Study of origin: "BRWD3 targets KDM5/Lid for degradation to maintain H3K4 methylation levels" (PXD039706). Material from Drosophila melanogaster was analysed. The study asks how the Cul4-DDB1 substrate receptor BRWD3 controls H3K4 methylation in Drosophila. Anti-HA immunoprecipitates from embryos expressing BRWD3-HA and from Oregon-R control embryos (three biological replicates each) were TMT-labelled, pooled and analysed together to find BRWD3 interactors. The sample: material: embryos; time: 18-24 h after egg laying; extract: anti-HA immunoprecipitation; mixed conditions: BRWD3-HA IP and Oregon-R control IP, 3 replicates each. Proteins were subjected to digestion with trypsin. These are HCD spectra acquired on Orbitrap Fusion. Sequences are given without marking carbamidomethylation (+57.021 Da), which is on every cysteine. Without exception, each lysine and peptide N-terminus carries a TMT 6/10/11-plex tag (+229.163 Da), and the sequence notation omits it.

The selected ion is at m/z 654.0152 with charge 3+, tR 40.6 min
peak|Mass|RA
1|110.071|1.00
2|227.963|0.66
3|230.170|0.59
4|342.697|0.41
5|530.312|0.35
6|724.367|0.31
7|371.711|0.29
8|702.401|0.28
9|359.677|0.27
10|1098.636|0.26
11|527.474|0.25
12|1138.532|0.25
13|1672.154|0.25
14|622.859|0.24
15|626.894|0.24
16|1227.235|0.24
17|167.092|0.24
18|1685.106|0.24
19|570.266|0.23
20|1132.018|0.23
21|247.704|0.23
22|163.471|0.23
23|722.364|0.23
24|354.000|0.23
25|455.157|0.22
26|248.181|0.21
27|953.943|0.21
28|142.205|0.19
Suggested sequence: SNVATGAATVHDCAK
Probability correct: 60%
Assignments:
110.071	immonium H
230.170	cleaved tag
530.312	b3
702.401	b5
722.364	y4